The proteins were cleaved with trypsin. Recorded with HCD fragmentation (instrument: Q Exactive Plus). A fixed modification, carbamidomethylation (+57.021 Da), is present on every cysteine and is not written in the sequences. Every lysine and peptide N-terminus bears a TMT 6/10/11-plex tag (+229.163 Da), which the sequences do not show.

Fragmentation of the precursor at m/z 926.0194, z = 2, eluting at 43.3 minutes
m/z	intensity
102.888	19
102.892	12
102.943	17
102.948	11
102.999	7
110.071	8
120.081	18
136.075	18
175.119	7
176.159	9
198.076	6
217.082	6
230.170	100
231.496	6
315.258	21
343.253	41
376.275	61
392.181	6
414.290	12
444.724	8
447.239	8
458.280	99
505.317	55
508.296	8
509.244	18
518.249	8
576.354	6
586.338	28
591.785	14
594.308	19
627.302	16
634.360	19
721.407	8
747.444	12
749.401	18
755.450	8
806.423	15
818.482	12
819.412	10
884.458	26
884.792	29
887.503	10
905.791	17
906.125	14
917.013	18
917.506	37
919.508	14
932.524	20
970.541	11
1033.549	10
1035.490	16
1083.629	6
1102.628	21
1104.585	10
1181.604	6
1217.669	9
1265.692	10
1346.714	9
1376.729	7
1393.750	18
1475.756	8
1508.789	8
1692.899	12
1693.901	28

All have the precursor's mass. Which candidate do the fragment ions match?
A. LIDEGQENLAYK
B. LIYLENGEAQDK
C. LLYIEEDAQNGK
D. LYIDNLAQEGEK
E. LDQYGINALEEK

The answer is LDQYGINALEEK, option E. Per candidate, the matched b and y ions number 4 for A, 4 for B, 4 for C, 6 for D and 21 for E.

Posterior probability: 99%
Fragment ions:
136.075 → immonium Y
230.170 → intact tag
315.258 → a1
343.253 → b1
376.275 → y1
458.280 → b2
505.317 → y2
586.338 → b3
634.360 → y3
721.407 → a4
747.444 → y4
749.401 → b4
806.423 → b5
818.482 → y5
917.013 → prec-H2O²⁺
917.506 → prec-NH3²⁺
919.508 → b6
932.524 → y6
1033.549 → b7
1102.628 → y8
1104.585 → b8
1217.669 → b9
1265.692 → y9
1346.714 → b10
1376.729 → y10-NH3
1393.750 → y10
1475.756 → b11
1508.789 → y11